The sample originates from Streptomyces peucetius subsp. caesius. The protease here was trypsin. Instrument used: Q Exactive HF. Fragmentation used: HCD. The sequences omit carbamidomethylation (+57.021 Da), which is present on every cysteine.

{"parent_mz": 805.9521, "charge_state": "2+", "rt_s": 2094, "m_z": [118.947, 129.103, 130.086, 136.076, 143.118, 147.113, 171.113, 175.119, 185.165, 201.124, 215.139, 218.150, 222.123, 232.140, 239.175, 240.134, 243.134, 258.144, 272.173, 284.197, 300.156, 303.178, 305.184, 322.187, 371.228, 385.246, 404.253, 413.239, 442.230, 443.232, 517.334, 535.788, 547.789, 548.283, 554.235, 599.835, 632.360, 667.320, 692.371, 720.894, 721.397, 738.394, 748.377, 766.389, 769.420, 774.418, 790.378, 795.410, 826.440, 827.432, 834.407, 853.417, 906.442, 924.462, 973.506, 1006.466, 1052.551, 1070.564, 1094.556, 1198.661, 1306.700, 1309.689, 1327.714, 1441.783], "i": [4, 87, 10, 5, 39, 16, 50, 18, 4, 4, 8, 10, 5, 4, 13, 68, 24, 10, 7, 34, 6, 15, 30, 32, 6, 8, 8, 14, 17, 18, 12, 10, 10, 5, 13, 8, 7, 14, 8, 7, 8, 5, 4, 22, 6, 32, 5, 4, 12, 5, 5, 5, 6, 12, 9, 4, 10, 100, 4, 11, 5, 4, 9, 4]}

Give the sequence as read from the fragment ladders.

The neutral mass of the precursor (m/z 805.9521, 2+) is 1609.890 Da.

y series, read from the C-terminus, starting from water plus a proton (19.018):
y1 147.113: +128.095 = K
y2 218.150: +71.037 = A
y3 305.184: +87.034 = S
y4 404.253: +99.069 = V
y5 517.334: +113.081 = L/I
y6 632.360: +115.026 = D
y7 769.420: +137.060 = H
y8 826.440: +57.020 = G
y9 973.506: +147.066 = F
y10 1070.564: +97.058 = P
y11 1198.661: +128.097 = K
y12 1327.714: +129.053 = E
Last y -> MH+ (whole peptide): 283.18 = an unassigned stretch

Beginning at a proton (1.007), read the b ions from the N-terminus:
b2 171.113: +170.106 = tentatively A + V, or G + L/I, order unknown
b3 284.197: +113.084 = L/I
b4 413.239: +129.042 = E
b 1094.556: +681.317 = an unassigned stretch
b 1306.700: +212.144 = tentatively L/I + V, order unknown
Interval from the last b ion to the full peptide (MH+ less H2O): 286.19 = an unassigned stretch

These steps get as far as {170.106}LEKPFGHDLVSAK, leaving the gaps open. Any L could be I.

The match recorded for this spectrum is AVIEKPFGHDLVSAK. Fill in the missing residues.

The gap of 170.106 is AV, calculated 170.106.
Its calculated mass is 1609.883 Da, and the precursor gives 1609.890.

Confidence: 0.99
Assigned peaks: 129.103 y1-18 | 130.086 y1-17 | 143.118 a2 | 147.113 y1 | 171.113 b2 | 201.124 y2-17 | 215.139 internal IE-28 | 218.150 y2 | 240.134 internal EK-18 | 243.134 internal IE | 258.144 internal EK | 284.197 b3 | 305.184 y3 | 371.228 internal IEK | 385.246 a4 | 404.253 y4 | 413.239 b4 | 517.334 y5 | 535.788 y10(2+) | 547.789 b10(2+) | 554.235 internal PFGHD | 599.835 y11(2+) | 632.360 y6 | 667.320 internal PFGHDL | 720.894 y13(2+) | 721.397 y13(2+) 13C | 769.420 y7 | 826.440 y8 | 973.506 y9 | 1052.551 y10-18 | 1070.564 y10 | 1094.556 b10 | 1198.661 y11 | 1306.700 b12 | 1309.689 y12-18 | 1327.714 y12